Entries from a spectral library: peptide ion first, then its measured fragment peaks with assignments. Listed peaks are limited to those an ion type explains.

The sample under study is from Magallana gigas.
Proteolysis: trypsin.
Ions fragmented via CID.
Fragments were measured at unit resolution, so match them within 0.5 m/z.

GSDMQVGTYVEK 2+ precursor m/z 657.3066
260.10;6 <b3>
276.20;7 <y2>
375.29;11 <y3>
391.25;8 <b4>
501.30;7 <b5-H2O>
519.23;17 <b5>
538.38;13 <y4>
585.33;7 <y10++>
600.31;16 <b6-H2O>
618.29;55 <b6>
619.22;7 <b6 isotope>
639.48;50 <y5>
640.41;9 <y5 isotope>
648.31;66 <prec-H2O++>
678.44;7 <y6-H2O>
696.39;100 <y6>
697.32;14 <y6 isotope>
758.28;8 <b8-H2O>
776.33;8 <b8>
795.44;57 <y7>
796.50;8 <y7 isotope>
921.28;7 <b9-H2O>
923.44;30 <y8>
924.49;7 <y8 isotope>
939.34;7 <b9>
1020.35;8 <b10-H2O>
1038.44;12 <b10>
1054.61;5 <y9>
1167.42;11 <b11>
Certainty: 0.99

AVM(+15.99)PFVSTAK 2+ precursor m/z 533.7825
171.09;2 <b2>
318.14;20 <b3>
406.35;7 <y4>
448.85;100 <y8++>
487.27;2 <y5-H2O>
498.50;4 <y9++>
505.34;3 <y5>
661.38;8 <b6>
749.51;95 <y7>
750.45;7 <y7 isotope>
896.50;22 <y8>
Certainty: 0.99

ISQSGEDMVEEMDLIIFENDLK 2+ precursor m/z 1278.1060
618.38;13 <y5>
765.41;70 <y6>
766.45;15 <y6 isotope>
878.48;100 <y7>
879.51;22 <y7 isotope>
929.35;8 <b9-H2O>
947.41;10 <b9>
991.58;30 <y8>
992.66;9 <y8 isotope>
1076.38;11 <b10>
1104.61;12 <y9>
1205.37;12 <b11>
1219.63;21 <y10>
1220.64;7 <y10 isotope>
1336.47;9 <b12>
1350.57;22 <y11>
1351.73;10 <y11 isotope>
1451.45;14 <b13>
1479.58;25 <y12>
1480.70;9 <y12 isotope>
1546.54;13 <b14-H2O>
1564.47;26 <b14>
1565.52;9 <b14 isotope>
1608.66;45 <y13>
1609.72;25 <y13 isotope>
1659.52;20 <b15-H2O>
1660.57;16 <b15-H2O isotope>
1677.57;66 <b15>
1678.59;22 <b15 isotope>
1707.71;14 <y14>
1708.84;8 <y14 isotope>
1772.62;14 <b16-H2O>
1790.76;35 <b16>
1791.72;19 <b16 isotope>
1838.78;8 <y15>
1937.81;12 <b17>
1953.77;7 <y16>
Certainty: 0.99

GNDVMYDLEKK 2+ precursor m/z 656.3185
275.33;20 <y2>
287.09;26 <b3>
358.23;13 <a4>
369.18;12 <b4-NH3>
386.19;16 <b4>
513.50;33 <y8++>
517.36;37 <y4>
571.07;37 <y9++>
632.47;27 <y5>
633.58;14 <y5 isotope>
647.76;71 <prec-H2O++>
795.44;71 <y6>
796.53;29 <y6 isotope>
908.44;12 <b8>
926.49;100 <y7>
927.52;39 <y7 isotope>
1019.58;8 <b9-H2O>
1025.48;15 <y8>
1026.65;10 <y8 isotope>
1037.34;27 <b9>
1038.49;10 <b9 isotope>
Certainty: 0.99

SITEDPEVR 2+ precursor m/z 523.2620
173.10;11 <a2>
175.20;6 <y1>
201.08;9 <b2>
302.10;4 <b3>
413.22;4 <b4-H2O>
423.26;28 <y7++>
431.29;3 <b4>
500.40;20 <y4>
501.56;2 <y4 isotope>
514.27;100 <prec-H2O++>
546.24;6 <b5>
615.38;16 <y5>
744.42;12 <y6>
845.45;78 <y7>
871.49;3 <b8>
Certainty: 0.99